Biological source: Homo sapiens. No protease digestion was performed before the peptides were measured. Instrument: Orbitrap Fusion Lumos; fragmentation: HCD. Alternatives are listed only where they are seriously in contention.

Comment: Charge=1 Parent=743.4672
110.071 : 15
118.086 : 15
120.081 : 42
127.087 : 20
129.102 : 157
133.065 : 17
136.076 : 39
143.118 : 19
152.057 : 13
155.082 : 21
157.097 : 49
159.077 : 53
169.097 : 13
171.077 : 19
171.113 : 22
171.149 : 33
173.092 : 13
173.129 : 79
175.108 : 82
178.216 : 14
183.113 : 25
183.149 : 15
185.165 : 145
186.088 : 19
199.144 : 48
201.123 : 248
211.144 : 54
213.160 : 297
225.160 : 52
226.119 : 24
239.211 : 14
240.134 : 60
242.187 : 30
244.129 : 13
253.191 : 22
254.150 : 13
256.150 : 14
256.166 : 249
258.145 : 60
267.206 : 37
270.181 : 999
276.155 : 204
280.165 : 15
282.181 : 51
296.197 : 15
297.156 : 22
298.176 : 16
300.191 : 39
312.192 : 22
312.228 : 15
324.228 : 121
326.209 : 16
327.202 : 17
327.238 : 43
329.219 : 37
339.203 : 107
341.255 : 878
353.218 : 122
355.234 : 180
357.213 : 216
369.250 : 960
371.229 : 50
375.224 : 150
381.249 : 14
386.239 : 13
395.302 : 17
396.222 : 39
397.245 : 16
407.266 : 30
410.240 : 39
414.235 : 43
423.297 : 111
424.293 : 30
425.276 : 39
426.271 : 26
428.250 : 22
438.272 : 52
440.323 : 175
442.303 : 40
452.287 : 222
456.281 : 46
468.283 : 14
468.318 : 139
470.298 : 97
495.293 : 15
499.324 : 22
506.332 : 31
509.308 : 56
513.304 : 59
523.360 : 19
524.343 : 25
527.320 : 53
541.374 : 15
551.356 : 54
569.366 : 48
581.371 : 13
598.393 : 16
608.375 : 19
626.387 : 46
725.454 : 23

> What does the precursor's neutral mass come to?
The calculation (m/z − 1.00728) × 1 returns 742.460 Da.

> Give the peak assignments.
118.09,y1 +V
175.11,y2 +G
276.16,y3 +T
375.22,y4 +V
213.16,b2 +VL
270.18,b3 +G
369.25,b4 +V
468.32,b5 +V
569.37,b6 +T
626.39,b7 +G
157.10,y2-H2O
258.15,y3-H2O
357.21,y4-H2O
456.28,y5-H2O
513.30,y6-H2O
551.36,b6-H2O
608.38,b7-H2O
185.17,a2
242.19,a3
341.26,a4
440.32,a5
541.37,a6
598.39,a7
725.45,precursor-H2O
143.12,internal LG-CO
159.08,internal TG
171.11,internal LG
171.15,internal VV-CO
173.13,internal VT-CO
183.11,internal VT-H2O
199.14,internal VV
201.12,internal VT
256.17,internal GVV
282.18,internal VVT-H2O
300.19,internal VVT

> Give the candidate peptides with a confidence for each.
VLGVVTGV (confidence 99%)

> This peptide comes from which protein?
Adenylyltransferase and sulfurtransferase MOCS3 (MOCS3, O95396), residues 244 to 251.

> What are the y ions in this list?
y1, y2, y3 and y4.

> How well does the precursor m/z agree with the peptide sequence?
Against the calculated m/z of 743.4662, the error is +1.4 ppm.